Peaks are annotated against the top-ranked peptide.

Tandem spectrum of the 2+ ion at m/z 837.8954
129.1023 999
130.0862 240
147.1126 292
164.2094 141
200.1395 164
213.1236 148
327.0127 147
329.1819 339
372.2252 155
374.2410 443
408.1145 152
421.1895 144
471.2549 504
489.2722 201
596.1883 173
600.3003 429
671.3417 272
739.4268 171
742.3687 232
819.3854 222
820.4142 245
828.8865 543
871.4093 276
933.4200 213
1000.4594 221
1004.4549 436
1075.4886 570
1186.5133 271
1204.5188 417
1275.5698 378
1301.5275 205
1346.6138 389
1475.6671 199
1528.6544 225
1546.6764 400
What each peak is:
* 147.1126 = y1 +K
* 374.2410 = y4 +GAV
* 489.2722 = y5 +N[Deamidated]
* 933.4200 = y9
* 1004.4549 = y10 +A
* 1075.4886 = y11 +A
* 1204.5188 = y12 +E
* 1275.5698 = y13 +A
* 1346.6138 = y14 +A
* 1475.6671 = y15 +E
* 1546.6764 = y16 +A
* 200.1395 = b2 +KA
* 329.1819 = b3 +E
* 471.2549 = b5 +AA
* 600.3003 = b6 +E
* 671.3417 = b7 +A
* 742.3687 = b8 +A
* 871.4093 = b9 +E
* 1000.4594 = b10 +E
* 1186.5133 = b12 +AD
* 1301.5275 = b13 +N[Deamidated]
* 1528.6544 = b16 +GAV
* 129.1023 = y1-H2O
* 130.0862 = y1-NH3
* 828.8865 = prec-H2O++
Likeliest peptide: KAEAAEAAEEADN[Deamidated]GAVK
Confidence: very strong
Formula: C68H111N19O30 | Backbone bonds with an ion: 13 of 16 | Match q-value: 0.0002 | Source protein: Nop domain-containing protein (AXG93_3105s1200, A0A176WKQ4) | Precursor neutral mass: 1673.776 Da

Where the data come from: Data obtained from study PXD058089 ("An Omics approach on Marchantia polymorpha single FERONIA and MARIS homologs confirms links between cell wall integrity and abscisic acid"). Sample species: Marchantia polymorpha. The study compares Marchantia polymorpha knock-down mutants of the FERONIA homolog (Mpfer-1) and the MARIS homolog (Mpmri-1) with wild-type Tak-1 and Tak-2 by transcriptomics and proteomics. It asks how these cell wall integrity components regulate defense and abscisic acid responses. Experimental condition: run type: fraction series; material: thallus with rhizoids; pooled conditions: Tak-1, Tak-2, Mpfer-1, Mpmri-1; extract: strong cation exchange fractionation; fraction: SCX fraction 5. Digestion protease: trypsin. Fragmentation was carried out by HCD, with Q Exactive Plus as the instrument.